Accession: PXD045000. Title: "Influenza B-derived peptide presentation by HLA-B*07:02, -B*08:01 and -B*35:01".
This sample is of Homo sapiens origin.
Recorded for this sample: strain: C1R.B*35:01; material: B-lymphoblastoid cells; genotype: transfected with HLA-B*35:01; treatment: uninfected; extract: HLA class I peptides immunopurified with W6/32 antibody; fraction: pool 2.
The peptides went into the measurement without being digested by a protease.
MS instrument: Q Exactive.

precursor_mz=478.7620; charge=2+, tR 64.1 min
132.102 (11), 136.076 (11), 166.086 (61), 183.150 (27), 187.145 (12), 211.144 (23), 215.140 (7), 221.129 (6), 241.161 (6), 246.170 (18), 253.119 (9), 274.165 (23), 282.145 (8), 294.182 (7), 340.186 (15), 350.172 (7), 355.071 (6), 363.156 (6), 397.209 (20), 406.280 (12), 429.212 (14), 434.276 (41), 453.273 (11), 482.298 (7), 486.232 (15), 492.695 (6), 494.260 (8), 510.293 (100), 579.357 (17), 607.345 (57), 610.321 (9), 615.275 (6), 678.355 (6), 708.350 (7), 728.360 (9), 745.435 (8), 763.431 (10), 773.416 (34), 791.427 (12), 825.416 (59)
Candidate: LPIEGPPSF (very high, 99%)
Mods: none | Molecular formula: C46H69N9O13 | Theoretical neutral mass: 955.5015 Da | Explained intensity: 70% | Cleavages seen: 6 of 8 | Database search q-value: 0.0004 | Protein's organism: Homo sapiens | Order not shown by the fragments: L1-P2, I3-E4
Interpreted peaks:
132.102 11 n/a
136.076 11 n/a
166.086 61 y(1)
183.150 27 a(2)
187.145 12 n/a
211.144 23 b(2)
215.140 7 n/a
221.129 6 n/a
241.161 6 n/a
246.170 18 n/a
253.119 9 y(2)
274.165 23 n/a
282.145 8 int. PPS
294.182 7 n/a
340.186 15 int. PIE
350.172 7 y(3)
355.071 6 n/a
363.156 6 n/a
397.209 20 int. PIEG
406.280 12 n/a
429.212 14 y(4)-H2O
434.276 41 n/a
453.273 11 b(4)
482.298 7 a(5)
486.232 15 y(5)-H2O
492.695 6 n/a
494.260 8 int. PIEGP
510.293 100 b(5)
579.357 17 n/a
607.345 57 b(6)
610.321 9 n/a
615.275 6 y(6)-H2O
678.355 6 n/a
708.350 7 n/a
728.360 9 y(7)-H2O
745.435 8 n/a
763.431 10 a(8)
773.416 34 b(8)-H2O
791.427 12 b(8)
825.416 59 y(8)-H2O